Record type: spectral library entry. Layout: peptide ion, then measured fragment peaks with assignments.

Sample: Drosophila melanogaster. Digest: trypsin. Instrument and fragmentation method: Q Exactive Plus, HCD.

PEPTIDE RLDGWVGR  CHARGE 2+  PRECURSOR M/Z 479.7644
```text
[70.066, 23]
[72.082, 12] imm V
[74.061, 3]
[84.045, 5]
[84.081, 11]
[86.097, 24] imm L/I
[88.040, 1] imm D
[97.170, 3]
[101.071, 3]
[102.055, 4]
[104.053, 2]
[110.072, 10]
[112.087, 4] imm R-NH3
[113.096, 2]
[115.087, 1]
[120.081, 5]
[129.102, 16]
[130.086, 3]
[136.076, 11]
[138.066, 1]
[143.118, 1]
[146.060, 1]
[147.113, 6]
[157.109, 2] y1-H2O
[157.134, 1]
[158.092, 3] y1-NH3
[159.077, 1]
[171.113, 1]
[173.129, 8]
[175.119, 9] y1
[186.124, 1]
[187.144, 1]
[201.123, 4]
[215.114, 2] y2-NH3
[215.139, 2]
[223.108, 1]
[234.145, 1]
[279.134, 100]
[282.075, 2]
[288.203, 4]
[314.663, 1] b5 2+
[324.131, 1]
[385.219, 6] b3
[408.737, 3]
[418.230, 6]
[418.564, 2]
[441.909, 1]
[450.241, 1]
[458.309, 7]
[469.756, 1]
[470.258, 2]
[471.251, 12] p-NH3 2+
[508.253, 2]
[522.795, 1]
[558.312, 6]
[574.309, 4] y5
[621.372, 2]
[626.842, 2]
[628.320, 1] b5
[658.377, 3]
[727.388, 2] b6
[784.410, 2] b7
[802.421, 2] y7
[899.474, 1]
```
Confidence in the match: almost certain

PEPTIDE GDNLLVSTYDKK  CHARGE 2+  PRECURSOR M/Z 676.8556
```text
[97.171, 11]
[101.071, 12]
[110.072, 15]
[120.081, 18]
[129.102, 55] y1-H2O
[130.086, 14] y1-NH3
[136.076, 32] imm Y
[147.076, 17]
[147.113, 30] y1
[171.113, 9]
[173.056, 12] b2
[175.119, 34]
[180.102, 33]
[187.144, 12]
[195.149, 17]
[200.139, 8] internal NL-CO
[201.069, 16]
[201.124, 10]
[215.139, 12]
[228.134, 9] internal NL
[259.105, 9] a3
[275.208, 33] y2
[276.155, 8]
[287.099, 68] b3
[287.142, 14]
[289.188, 10]
[348.138, 66]
[350.134, 14]
[355.162, 16]
[372.188, 45] a4
[400.183, 47] b4
[452.226, 12]
[462.210, 8]
[468.246, 27]
[485.272, 10] a5
[496.239, 18] b5-NH3
[513.267, 17] b5
[525.279, 15]
[553.300, 11] y4
[590.832, 10] y10 2+
[612.335, 15] b6
[615.290, 14]
[632.356, 9]
[645.256, 11]
[653.767, 23]
[654.342, 27] y5
[654.672, 11]
[668.287, 15]
[668.346, 11] p-NH3 2+
[741.378, 71] y6
[752.348, 9]
[772.338, 9]
[809.372, 10]
[840.447, 100] y7
[869.936, 21]
[909.389, 9]
[910.396, 9]
[911.402, 13]
[923.414, 11]
[953.531, 78] y8
[974.397, 11]
[975.397, 28]
[1066.613, 14] y9
[1206.636, 11]
```
Confidence in the match: almost certain

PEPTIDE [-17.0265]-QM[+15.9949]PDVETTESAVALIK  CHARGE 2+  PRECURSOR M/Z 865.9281
```text
[120.081, 46]
[129.103, 34] y1-H2O
[130.087, 20] y1-NH3
[136.076, 24]
[147.113, 42] y1
[167.082, 11]
[169.097, 9]
[169.133, 10]
[175.119, 40]
[187.144, 12]
[195.077, 11] b2-CH4SO
[213.087, 99] internal PD
[215.139, 11]
[229.118, 9] internal VE
[233.165, 18]
[259.075, 44] b2
[260.197, 27] y2
[261.160, 13]
[284.161, 70]
[312.156, 53] internal PDV
[314.153, 10]
[326.171, 10]
[342.149, 17]
[368.128, 10]
[373.281, 15] y3
[413.185, 62]
[441.198, 46] internal PDVE
[444.318, 33] y4
[455.215, 13]
[471.155, 73] b4
[505.780, 16]
[526.269, 27]
[542.230, 27] a5
[543.387, 10] y5
[568.300, 11]
[570.223, 34] b5
[614.423, 10] y6
[699.266, 12] b6
[701.457, 16] y7
[718.888, 11]
[727.893, 16] y14-H2O 2+
[736.897, 58] y14 2+
[801.461, 13]
[819.385, 10]
[826.402, 10]
[830.498, 22] y8
[842.422, 18]
[855.942, 11]
[856.433, 12]
[894.378, 14]
[902.445, 10]
[931.546, 36] y9
[937.771, 13]
[1032.598, 70] y10
[1058.481, 14]
[1089.545, 31]
[1090.552, 36]
[1143.627, 15] y11-H2O
[1161.638, 100] y11
[1178.643, 9]
[1202.634, 11]
[1203.635, 25]
[1260.712, 18] y12
[1472.785, 10] y14
```
Confidence in the match: almost certain